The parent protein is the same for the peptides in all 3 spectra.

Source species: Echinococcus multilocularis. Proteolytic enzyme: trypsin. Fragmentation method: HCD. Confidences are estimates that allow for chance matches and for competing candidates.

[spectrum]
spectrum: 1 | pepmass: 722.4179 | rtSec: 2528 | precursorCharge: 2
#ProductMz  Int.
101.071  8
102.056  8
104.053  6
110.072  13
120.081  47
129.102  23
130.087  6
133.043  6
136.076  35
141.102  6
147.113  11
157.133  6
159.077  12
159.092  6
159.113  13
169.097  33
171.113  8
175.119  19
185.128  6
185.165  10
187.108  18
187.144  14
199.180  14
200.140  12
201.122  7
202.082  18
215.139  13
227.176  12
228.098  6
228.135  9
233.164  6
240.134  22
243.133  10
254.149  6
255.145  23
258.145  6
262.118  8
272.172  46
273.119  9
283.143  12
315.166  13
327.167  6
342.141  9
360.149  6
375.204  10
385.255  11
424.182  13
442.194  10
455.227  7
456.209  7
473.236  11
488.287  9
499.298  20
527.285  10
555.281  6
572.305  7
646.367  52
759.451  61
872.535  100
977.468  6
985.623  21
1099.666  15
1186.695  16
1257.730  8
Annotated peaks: F immonium at 120.081 | internal-SA at 159.077 | a2 at 159.113 | b2-H2O at 169.097 | y1 at 175.119 | b2 at 187.108 | internal-IL-CO at 199.180 | internal-NI-CO at 200.140 | internal-SN at 202.082 | internal-IL at 227.176 | internal-NI at 228.135 | b3-H2O at 240.134 | y2-NH3 at 255.145 | b3 at 258.145 | internal-FN at 262.118 | y2 at 272.172 | internal-ASN at 273.119 | internal-SNI at 315.166 | b4-H2O at 327.167 | internal-SASN at 360.149 | internal-LFN at 375.204 | y3 at 385.255 | b5-NH3 at 442.194 | internal-LLFN at 488.287 | y4 at 499.298 | b6-NH3 at 555.281 | b6 at 572.305 | y5 at 646.367 | y6 at 759.451 | y7 at 872.535 | y8 at 985.623 | y9 at 1099.666 | y10 at 1186.695 | y11 at 1257.730
Top hit: VSASNILLFNIPR (near certain)

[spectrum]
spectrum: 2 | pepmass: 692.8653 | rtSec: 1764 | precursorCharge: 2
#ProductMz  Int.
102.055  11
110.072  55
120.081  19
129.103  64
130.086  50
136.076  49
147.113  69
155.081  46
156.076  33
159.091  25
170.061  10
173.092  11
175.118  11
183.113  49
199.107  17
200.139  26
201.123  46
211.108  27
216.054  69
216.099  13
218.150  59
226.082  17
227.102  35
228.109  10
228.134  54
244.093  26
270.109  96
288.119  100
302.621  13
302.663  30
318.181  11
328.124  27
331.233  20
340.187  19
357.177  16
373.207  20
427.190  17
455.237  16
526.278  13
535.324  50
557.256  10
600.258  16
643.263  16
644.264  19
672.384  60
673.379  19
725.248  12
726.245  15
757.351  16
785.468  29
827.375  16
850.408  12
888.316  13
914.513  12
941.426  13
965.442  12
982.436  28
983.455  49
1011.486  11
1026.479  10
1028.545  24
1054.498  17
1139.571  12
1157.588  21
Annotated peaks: E immonium at 102.055 | H immonium at 110.072 | F immonium at 120.081 | y1-H2O at 129.103 | y1-NH3 at 130.086 | y1 at 147.113 | a2 at 200.139 | y2-NH3 at 201.123 | b2-NH3 at 211.108 | y2 at 218.150 | b2 at 228.134 | internal-GFL at 318.181 | y3 at 331.233 | b3 at 357.177 | internal-LHGF at 455.237 | y5 at 535.324 | b5 at 600.258 | y6 at 672.384 | y7 at 785.468 | b7 at 850.408 | y8 at 914.513 | y9 at 1028.545 | b9 at 1054.498 | y10-H2O at 1139.571 | y10 at 1157.588
Top hit: LNENELHGFLAK (near certain)

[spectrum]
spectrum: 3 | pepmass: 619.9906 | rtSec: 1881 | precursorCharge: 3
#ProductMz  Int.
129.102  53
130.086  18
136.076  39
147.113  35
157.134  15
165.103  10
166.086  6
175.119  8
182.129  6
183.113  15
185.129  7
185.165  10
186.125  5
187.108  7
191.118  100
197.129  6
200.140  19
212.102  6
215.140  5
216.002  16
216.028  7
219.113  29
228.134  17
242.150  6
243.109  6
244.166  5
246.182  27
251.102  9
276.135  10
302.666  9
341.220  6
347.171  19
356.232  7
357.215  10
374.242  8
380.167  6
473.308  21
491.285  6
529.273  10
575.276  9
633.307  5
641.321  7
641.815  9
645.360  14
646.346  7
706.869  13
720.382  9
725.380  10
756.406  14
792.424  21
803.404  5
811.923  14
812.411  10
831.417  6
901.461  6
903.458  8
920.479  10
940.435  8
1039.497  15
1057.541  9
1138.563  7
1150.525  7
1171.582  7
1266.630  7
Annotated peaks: y1-H2O at 129.102 | y1-NH3 at 130.086 | y1 at 147.113 | a2 at 191.118 | internal-QV-CO at 200.140 | b2 at 219.113 | internal-QV at 228.134 | internal-LQ at 242.150 | internal-QN at 243.109 | y2 at 246.182 | internal-FQ at 276.135 | internal-QVL at 341.220 | b3 at 347.171 | y3-H2O at 356.232 | y3-NH3 at 357.215 | y3 at 374.242 | internal-QNH at 380.167 | y4 at 473.308 | y9++ at 529.273 | y11-H2O++ at 641.321 | y11-NH3++ at 641.815 | y6 at 645.360 | y12++ at 706.869 | y13++ at 756.406 | y7 at 792.424 | y14-NH3++ at 811.923 | y8-NH3 at 903.458 | y8 at 920.479 | y9 at 1057.541 | y10 at 1171.582
Top hit: AFQVLQNHQFGDVQVK (near certain)

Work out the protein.
Nucleolin (EmuJ_000462200, A0A068Y5C6).

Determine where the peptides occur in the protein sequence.
VSASNILLFNIPR (151-163), LNENELHGFLAK (164-175), AFQVLQNHQFGDVQVK (302-317).

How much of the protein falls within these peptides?
6% (41 of 634 residues).